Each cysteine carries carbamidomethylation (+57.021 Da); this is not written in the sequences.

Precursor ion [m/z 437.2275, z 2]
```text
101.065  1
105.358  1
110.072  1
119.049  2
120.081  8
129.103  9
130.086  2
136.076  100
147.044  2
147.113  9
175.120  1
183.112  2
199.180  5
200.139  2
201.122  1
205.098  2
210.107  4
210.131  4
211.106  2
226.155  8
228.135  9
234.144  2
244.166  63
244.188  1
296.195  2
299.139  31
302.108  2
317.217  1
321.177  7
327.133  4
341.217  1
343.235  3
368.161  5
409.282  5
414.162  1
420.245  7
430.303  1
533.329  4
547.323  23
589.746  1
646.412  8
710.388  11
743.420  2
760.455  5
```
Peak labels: 136.076 (immonium Y), 244.166 (y2), 299.139 (a2), 547.323 (y5), 710.388 (y6), 129.103 (y1-H2O), 147.113 (y1), 120.081 (immonium F), 226.155 (y2-H2O), 368.161 (internal YGF), 327.133 (b2), 343.235 (y3), 205.098 (internal GF), 130.086 (y1-NH3)
Top hit: YYGFVPK
Estimated confidence: 99%
Alternative assignments: none close
Error: -3.2 ppm | Share of listed intensity explained: 76% | Backbone bonds with an ion: 5 of 6 | Measured neutral mass: 872.440 Da
Likely co-fragmented peptide: INLIVSSK (2+), giving 228.135 (b2), 234.144 (y2), 321.177 (y3), 341.217 (b3), 420.245 (y4), 533.329 (y5), 646.412 (y6), 760.455 (y7)

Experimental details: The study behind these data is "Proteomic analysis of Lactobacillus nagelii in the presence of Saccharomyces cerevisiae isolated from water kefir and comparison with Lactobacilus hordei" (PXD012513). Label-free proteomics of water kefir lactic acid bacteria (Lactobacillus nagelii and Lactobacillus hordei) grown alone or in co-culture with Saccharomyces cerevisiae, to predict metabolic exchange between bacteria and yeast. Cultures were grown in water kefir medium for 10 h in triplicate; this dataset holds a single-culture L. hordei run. Cultures TCA-precipitated, acetone washed, urea lysis with glass-bead disruption, DTT reduction, chloroacetamide alkylation, trypsin digestion, C18 desalting; nanoLC C18 120 min gradient on Q Exactive HF, data-dependent HCD, label-free. Conditions of this sample: organism: Liquorilactobacillus hordei; strain: TMW 1.1822; material: whole culture cells; treatment: none (single culture); time: 10 hour; medium: water kefir medium. The protease here was trypsin. For these measurements the instrument was Q Exactive HF and fragmentation was done by HCD.